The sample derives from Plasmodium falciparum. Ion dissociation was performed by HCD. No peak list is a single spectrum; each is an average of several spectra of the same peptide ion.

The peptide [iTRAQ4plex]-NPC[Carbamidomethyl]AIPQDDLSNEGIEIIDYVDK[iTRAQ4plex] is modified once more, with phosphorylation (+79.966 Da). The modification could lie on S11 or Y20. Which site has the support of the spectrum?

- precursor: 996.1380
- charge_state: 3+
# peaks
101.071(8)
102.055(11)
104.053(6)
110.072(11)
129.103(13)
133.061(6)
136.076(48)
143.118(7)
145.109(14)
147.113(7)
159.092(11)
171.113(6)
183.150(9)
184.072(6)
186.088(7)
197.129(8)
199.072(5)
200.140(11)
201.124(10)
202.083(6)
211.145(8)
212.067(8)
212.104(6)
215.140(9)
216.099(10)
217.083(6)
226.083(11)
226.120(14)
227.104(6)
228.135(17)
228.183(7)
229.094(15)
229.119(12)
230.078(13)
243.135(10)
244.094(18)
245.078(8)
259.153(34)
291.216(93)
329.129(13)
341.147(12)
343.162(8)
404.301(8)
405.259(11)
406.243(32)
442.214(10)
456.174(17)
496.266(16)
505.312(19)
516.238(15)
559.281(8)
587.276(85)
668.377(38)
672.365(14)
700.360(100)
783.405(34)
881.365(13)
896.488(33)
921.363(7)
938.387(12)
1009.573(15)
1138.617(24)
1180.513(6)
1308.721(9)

Take y_4+ at 668.377, y_5+ at 783.405 and y_6+ at 896.488: this evidence fits S11 and not Y20. [iTRAQ4plex]-NPC[Carbamidomethyl]AIPQDDLS[Phospho]NEGIEIIDYVDK[iTRAQ4plex], modified at S11.

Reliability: 0.99
Explained peaks: 101.071 imm Q, 102.055 imm E, 136.076 imm Y, 143.118 int. GI-CO, 145.109 whole tag, 171.113 int. GI, 183.150 int. IP-CO, 201.124 int. DL-CO, 211.145 int. IP, 215.140 int. IE-CO, 216.099 int. QD-CO, 226.120 int. PQ, 229.119 int. DL, 243.135 int. IE, 244.094 int. QD, 259.153 b_1+, 291.216 y_1+, 329.129 int. PC[Carbamidomethyl]A, 341.147 int. PQD, 406.243 y_2+, 442.214 int. PC[Carbamidomethyl]AI, 456.174 int. PQDD, 505.312 y_3+, 516.238 b_3+, 559.281 a_4+, 587.276 b_4+, 668.377 y_4+, 672.365 a_5+, 700.360 b_5+, 783.405 y_5+, 896.488 y_6+, 1009.573 y_7+, 1138.617 y_8+, 1308.721 y_10+